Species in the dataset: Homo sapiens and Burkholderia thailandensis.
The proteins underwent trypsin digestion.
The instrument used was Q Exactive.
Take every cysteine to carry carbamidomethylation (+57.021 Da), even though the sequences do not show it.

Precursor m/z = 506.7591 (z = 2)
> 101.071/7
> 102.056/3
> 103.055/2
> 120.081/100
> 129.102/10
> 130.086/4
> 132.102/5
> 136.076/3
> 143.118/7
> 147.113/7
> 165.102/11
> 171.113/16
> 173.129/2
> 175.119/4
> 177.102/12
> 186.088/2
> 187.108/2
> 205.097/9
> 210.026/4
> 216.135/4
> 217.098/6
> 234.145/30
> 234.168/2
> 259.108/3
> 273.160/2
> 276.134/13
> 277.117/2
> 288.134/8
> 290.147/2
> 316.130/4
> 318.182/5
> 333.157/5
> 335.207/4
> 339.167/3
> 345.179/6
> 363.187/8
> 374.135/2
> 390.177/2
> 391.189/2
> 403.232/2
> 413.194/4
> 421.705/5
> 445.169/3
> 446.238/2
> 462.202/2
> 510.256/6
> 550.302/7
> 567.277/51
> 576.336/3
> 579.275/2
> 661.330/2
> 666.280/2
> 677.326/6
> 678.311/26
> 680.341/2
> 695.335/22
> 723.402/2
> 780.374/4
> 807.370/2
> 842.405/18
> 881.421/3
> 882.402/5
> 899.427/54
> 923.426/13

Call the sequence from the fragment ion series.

Precursor m/z 506.7591, charge 2+, neutral mass 1011.504 Da.

y ladder (C-terminus first), start = water + proton (19.018):
y1 147.113: +128.095 = K
y2 234.145: +87.032 = S
y3 363.187: +129.042 = E
y4 510.256: +147.069 = F
y5 567.277: +57.021 = G
y6 695.335: +128.058 = Q
y7 842.405: +147.070 = F
y8 899.427: +57.022 = G
Interval from the last y ion to the full peptide (MH+): 113.08 = L/I

We read the b series from the N-terminus, starting from a proton (1.007):
b2 171.113: +170.106 = tentatively A + V, or G + L/I, order unknown
b3 318.182: +147.069 = F
b4 446.238: +128.056 = Q

This spectrum was matched to LGFQGFESK, which has a computed mass of 1011.503 Da. Caveat: nothing in these steps tells L from I.

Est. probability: 99%
What each peak is: 120.081 [imm. F], 899.427 [y8], 567.277 [y5], 234.145 [y2], 678.311 [y6-NH3], 695.335 [y6], 842.405 [y7], 171.113 [b2], 276.134 [internal-FQ], 177.102 [internal-GF-CO], 129.102 [y1-H2O], 205.097 [internal-GF], 363.187 [y3], 101.071 [imm. Q], 143.118 [a2], 147.113 [y1], 677.326 [y6-H2O], 345.179 [y3-H2O], 510.256 [y4], 333.157 [internal-GFQ], 318.182 [b3], 882.402 [y8-NH3], 421.705 [y7²⁺], 216.135 [y2-H2O], 130.086 [y1-NH3], 413.194 [y7-NH3²⁺], 259.108 [internal-FE-H2O], 102.056 [imm. E], 339.167 [y6-H2O²⁺], 881.421 [y8-H2O], 462.202 [internal-QGFE], 186.088 [internal-QG], 390.177 [internal-GFQG], 277.117 [internal-FE], 446.238 [b4]